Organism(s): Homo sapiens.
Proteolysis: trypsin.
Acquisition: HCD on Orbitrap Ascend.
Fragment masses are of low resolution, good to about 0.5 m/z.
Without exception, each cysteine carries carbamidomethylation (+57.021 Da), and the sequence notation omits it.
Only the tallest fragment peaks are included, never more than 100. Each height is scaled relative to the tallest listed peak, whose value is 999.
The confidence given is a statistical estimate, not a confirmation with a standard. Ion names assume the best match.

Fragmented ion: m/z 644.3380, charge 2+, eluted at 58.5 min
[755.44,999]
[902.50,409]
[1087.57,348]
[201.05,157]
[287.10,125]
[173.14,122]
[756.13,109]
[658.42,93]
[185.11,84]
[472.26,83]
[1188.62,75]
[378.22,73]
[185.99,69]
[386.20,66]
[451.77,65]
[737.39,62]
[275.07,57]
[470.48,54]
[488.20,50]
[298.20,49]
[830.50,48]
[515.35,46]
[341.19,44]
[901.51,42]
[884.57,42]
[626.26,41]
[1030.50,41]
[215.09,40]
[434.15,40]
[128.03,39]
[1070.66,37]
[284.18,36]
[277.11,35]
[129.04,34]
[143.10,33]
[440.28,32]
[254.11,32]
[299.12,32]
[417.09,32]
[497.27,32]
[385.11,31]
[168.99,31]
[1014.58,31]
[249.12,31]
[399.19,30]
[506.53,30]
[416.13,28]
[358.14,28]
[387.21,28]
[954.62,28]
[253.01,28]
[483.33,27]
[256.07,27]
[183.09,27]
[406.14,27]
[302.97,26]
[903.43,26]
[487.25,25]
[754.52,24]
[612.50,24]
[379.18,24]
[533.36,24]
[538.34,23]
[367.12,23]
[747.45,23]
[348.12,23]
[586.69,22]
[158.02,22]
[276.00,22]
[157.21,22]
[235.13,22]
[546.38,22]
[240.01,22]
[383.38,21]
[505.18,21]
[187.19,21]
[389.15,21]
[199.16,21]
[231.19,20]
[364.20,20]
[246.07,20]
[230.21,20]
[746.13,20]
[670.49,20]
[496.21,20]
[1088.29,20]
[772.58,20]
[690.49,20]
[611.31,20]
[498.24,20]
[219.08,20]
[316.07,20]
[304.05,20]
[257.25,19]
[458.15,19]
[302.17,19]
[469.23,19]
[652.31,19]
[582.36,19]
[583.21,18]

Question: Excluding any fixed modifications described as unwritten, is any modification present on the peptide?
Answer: Yes. Modification(s): a heavy SILAC label on R11.

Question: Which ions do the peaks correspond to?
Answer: y1 +R(+10.01) at 185.11; y2 +L at 298.20; y4 +SS at 472.26; y5 +W at 658.42; y6 +P at 755.44; y7 +F at 902.50; y8 +Q at 1030.50; y9 +G at 1087.57; y10 +T at 1188.62; b2 +VT at 201.05; b4 +GQ at 386.20; b5 +F at 533.36; y6-H2O at 737.39; b2-H2O at 183.09; b5-H2O at 515.35; a2 at 173.14; a3 at 230.21; a4 at 358.14

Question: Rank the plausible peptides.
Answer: VTGQFPWSSLR(+10.01)
ID confidence: high, 99%

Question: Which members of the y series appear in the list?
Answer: y1, y2, y4, y5, y6, y7, y8, y9 and y10.